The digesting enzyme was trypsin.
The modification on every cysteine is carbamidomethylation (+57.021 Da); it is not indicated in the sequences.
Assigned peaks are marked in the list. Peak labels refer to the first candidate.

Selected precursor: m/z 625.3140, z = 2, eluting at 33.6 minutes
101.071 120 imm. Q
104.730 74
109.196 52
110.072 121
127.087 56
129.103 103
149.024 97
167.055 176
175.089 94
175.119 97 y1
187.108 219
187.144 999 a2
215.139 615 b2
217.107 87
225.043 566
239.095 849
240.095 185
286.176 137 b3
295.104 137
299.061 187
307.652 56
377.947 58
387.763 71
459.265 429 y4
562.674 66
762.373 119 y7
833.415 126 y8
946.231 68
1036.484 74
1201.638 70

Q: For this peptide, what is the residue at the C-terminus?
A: Arginine (R).

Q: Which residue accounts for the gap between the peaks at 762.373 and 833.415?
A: Gap 71.042: alanine (A), residue mass 71.037.

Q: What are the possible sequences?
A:
#1 TIAMASTDGVQR (0.99)

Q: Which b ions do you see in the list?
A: b2 and b3.